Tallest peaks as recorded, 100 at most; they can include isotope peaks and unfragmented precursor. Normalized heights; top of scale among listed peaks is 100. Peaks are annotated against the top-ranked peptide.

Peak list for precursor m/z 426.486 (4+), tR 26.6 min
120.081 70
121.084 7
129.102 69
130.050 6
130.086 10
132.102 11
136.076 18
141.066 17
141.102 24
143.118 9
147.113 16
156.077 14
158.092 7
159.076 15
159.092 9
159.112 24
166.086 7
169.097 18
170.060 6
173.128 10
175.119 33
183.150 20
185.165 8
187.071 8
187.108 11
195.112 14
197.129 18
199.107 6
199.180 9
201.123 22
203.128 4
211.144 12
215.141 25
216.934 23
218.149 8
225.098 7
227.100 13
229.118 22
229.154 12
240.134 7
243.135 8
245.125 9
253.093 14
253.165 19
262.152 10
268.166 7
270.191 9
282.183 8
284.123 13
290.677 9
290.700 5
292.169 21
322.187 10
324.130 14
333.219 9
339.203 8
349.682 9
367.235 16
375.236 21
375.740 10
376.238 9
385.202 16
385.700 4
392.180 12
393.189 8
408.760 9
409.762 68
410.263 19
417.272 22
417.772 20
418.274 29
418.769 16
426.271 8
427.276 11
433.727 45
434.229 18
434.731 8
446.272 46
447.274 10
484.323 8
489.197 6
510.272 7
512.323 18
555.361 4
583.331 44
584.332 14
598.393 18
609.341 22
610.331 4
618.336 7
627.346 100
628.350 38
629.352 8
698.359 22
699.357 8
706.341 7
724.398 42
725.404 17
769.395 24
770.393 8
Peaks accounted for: y1 (175.119) | y2 (262.152) | y3 (375.236) | y4 (446.272) | y5 (583.331) | y5++ (292.169) | y5+++ (195.112) | y6 (698.359) | y6++ (349.682) | y7 (769.395) | y7++ (385.202) | y8++ (433.727) | b2 (270.191) | b4 (512.323) | b5 (627.346) | b6 (724.398) | b14+++ (510.272) | y1-NH3 (158.092) | y2-NH3 (245.125) | b2-NH3 (253.165) | b5-H2O (609.341) | a4 (484.323) | IPA internal (282.183) | PAD internal (284.123) | HAI internal (322.187) | ADH internal (324.130) | y3 M+1 (376.238) | y7++ M+1 (385.700) | y8++ M+1 (434.229) | y8++ M+2 (434.731) | y4 M+1 (447.274) | y5 M+1 (584.332) | b5 M+1 (628.350) | b5 M+2 (629.352) | y6 M+1 (699.357) | b6 M+1 (725.404) | y7 M+1 (770.393)
Hits:
1) IRIEDPIPADHAISR	near certain
Modified residues: none; Formula: C74H123N23O23; Monoisotopic mass: 1701.9162 Da; Explained intensity: 44%; Backbone bonds with an ion: 12 of 14; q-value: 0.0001; Observed mass: 1701.915 Da; Peptide ends: one end was not made by the enzyme; Stretches of unproven order: I1-R2, I3-E4

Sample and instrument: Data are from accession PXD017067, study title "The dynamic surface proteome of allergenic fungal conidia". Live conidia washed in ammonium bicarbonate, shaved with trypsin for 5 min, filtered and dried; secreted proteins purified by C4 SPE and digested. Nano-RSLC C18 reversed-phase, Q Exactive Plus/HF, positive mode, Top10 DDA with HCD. The sample: organism: Alternaria alternata; material: resting conidia. The proteins had been digested by trypsin.